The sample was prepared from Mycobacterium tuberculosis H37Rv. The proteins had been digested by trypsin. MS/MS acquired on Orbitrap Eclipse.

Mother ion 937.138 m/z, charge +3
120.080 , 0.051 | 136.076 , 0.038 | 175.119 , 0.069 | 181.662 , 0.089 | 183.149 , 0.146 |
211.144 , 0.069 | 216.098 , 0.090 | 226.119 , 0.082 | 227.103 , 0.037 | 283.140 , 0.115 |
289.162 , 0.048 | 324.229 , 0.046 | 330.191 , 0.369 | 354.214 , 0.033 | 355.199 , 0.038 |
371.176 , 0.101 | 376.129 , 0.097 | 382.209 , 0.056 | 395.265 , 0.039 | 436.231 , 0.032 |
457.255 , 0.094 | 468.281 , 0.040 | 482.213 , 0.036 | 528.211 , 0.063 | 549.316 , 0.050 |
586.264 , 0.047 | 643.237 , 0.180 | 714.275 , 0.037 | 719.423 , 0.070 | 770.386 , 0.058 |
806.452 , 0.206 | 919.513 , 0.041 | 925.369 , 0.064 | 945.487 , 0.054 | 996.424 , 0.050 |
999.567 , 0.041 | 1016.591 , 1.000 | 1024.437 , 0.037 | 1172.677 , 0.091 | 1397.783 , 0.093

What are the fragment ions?
y(1) +R (175.119); y(3) +GG (289.162); y(4) +F (436.231); y(5) +L (549.316); y(7) +GI (719.423); y(8) +S (806.452); y(10) +PI (1016.591); y(12) +GV (1172.677); y(14) +PQ (1397.783); b(2) +SQ (216.098); b(3) +C[+57.0215] (376.129); b(5) +PI (586.264); b(7) +LA (770.386); y(10)-NH3 (999.567); internal PI-CO (183.149); internal PI (211.144); internal PQ (226.119); internal PE (227.103); internal PQG (283.140); internal PIL (324.229); internal PISG (355.199); internal C[+57.0215]PI (371.176); internal PQGV (382.209); internal PILA (395.265); internal PISGI (468.281); internal PEWD (528.211); internal PEWDD (643.237); imm F (120.080)

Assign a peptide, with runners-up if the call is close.
SQC[+57.0215]PILAPEWDDPQGVPISGILFGGR
Conf.: high
Alternatives: none found

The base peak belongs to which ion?
The peak at m/z 1016.591 is assigned to y(10), which represents the last 10 residues (PISGILFGGR), charge 1+.

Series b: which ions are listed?
b2, b3, b5 and b7.

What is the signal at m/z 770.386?
That peak, m/z 770.386, is b(7): the first 7 residues (SQCPILA), charge 1+.